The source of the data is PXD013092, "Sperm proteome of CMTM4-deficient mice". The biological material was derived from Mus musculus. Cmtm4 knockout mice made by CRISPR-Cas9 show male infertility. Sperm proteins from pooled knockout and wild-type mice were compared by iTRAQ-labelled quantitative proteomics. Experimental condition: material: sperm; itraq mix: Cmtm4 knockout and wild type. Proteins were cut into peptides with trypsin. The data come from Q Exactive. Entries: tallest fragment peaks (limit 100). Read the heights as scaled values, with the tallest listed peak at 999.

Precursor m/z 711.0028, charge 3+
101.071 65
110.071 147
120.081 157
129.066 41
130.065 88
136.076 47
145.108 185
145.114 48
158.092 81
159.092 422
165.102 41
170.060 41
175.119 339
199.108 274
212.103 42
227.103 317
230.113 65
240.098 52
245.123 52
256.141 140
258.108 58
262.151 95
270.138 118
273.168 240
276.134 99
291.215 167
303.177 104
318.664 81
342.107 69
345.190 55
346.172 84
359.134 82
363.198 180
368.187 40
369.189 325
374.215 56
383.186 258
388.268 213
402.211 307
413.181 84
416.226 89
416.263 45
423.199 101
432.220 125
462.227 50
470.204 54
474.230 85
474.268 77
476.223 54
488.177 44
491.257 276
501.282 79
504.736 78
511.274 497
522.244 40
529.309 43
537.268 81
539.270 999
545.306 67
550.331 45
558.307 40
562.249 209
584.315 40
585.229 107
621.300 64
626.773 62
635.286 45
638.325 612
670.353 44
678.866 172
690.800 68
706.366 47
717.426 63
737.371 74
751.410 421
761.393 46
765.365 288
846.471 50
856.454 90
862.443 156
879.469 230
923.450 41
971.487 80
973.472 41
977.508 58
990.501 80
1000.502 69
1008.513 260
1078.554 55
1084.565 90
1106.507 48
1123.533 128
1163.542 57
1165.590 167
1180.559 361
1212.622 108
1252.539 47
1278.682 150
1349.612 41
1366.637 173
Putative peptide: [iTRAQ4plex]-QEHPEWGDEQLFQTSR
Confidence: 99%
Runners-up: none close
Modified residues: an iTRAQ 4-plex tag on the N-terminus | Formula: C90[13C]3H135N26[15N]O31 | Monoisotopic mass: 2129.9888 Da | Mass error: -1.1 ppm | Explained intensity: 72% | Bonds covered: 15 of 15 | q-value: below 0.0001 | Protein: Prostaglandin G/H synthase 2 (Ptgs2, Q05769) | Order not fixed by the main ion series: none
Explained peaks: 101.071 [immonium Q] | 110.071 [immonium H] | 120.081 [immonium F] | 145.108 [whole tag] | 158.092 [y1-17] | 159.092 [immonium W] | 175.119 [y1] | 199.108 [internal PE-28] | 212.103 [internal QT-18] | 227.103 [internal PE] | 230.113 [internal QT] | 240.098 [internal EQ-18] | 245.123 [y2-17] | 258.108 [internal EQ] | 262.151 [y2] | 270.138 [b3(2+)] | 273.168 [b1] | 276.134 [internal FQ] | 318.664 [b4(2+)] | 345.190 [y3-18] | 346.172 [y3-17] | 359.134 [internal WGD] | 363.198 [y3] | 374.215 [a2] | 383.186 [b5(2+)] | 402.211 [b2] | 413.181 [internal PEW] | 470.204 [internal PEWG] | 474.230 [y4-17] | 476.223 [b6(2+)] | 488.177 [internal EWGD] | 491.257 [y4] | 504.736 [b7(2+)] | 511.274 [a3] | 522.244 [b3-17] | 539.270 [b3] | 562.249 [b8(2+)] | 585.229 [internal PEWGD] | 621.300 [y5-17] | 626.773 [b9(2+)] | 638.325 [y5] | 690.800 [b10(2+)] | 737.371 [a5] | 751.410 [y6] | 765.365 [b5] | 862.443 [y7-17] | 879.469 [y7] | 990.501 [y8-18] | 1008.513 [y8] | 1106.507 [y9-17] | 1123.533 [y9] | 1163.542 [y10-17] | 1180.559 [y10] | 1252.539 [b9] | 1349.612 [y11-17] | 1366.637 [y11]